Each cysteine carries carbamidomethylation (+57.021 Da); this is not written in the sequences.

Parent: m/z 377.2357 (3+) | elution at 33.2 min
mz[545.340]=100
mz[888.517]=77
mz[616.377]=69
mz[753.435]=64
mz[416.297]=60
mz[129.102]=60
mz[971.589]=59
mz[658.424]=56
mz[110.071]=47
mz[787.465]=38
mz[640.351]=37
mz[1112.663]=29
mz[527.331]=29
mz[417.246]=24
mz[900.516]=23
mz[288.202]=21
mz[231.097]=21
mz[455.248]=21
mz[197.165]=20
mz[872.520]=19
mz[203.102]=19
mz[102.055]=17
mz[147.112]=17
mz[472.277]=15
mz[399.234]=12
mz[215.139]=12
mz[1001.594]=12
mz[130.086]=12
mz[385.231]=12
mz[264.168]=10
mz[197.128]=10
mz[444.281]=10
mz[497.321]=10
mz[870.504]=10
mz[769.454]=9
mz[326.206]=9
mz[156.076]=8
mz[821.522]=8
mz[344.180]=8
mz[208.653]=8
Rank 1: KITEIELRK
P(correct): 99%
Modifications: none
Molecular formula: C50H92N14O15
Theoretical neutral mass: 1128.6867 Da
Error: -1.2 ppm
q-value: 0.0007
Source protein: Cleavage and polyadenylation specificity factor subunit 2 (CPSF2, Q9P2I0)
Protein positions: 375-383
Protein's organism: Homo sapiens
Observed mass: 1128.685 Da
Order not shown by the fragments: L7-R8
Assigned peaks:
102.055,imm(E)
129.102,y1-H2O
130.086,y1-NH3
147.112,y1
197.128,internal IT-H2O
203.102,internal TE-CO
208.653,y3 2+
215.139,internal IT
231.097,internal TE
264.168,y4-H2O 2+
326.206,b3-NH3
344.180,internal ITE
385.231,y6-H2O 2+
399.234,internal ELR
416.297,y3
444.281,a4
455.248,b4-NH3
472.277,b4
527.331,y4-H2O
545.340,y4
658.424,y5
769.454,y6-H2O
787.465,y6
870.504,y7-H2O
888.517,y7
1001.594,y8

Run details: This one is from Homo sapiens. The sample: strain: Jurkat; material: cells; health: T-cell acute lymphoblastic leukemia; treatment: lysis with Triton X-100; dose: 0.113% (w/v); detergent concentration: high relative to critical micelle concentration; extract: HLA class I immunoprecipitation (W6/32); fraction: pooled odd fractions. These peptides were analyzed without prior protease digestion. The measurements were made on Orbitrap Fusion Lumos.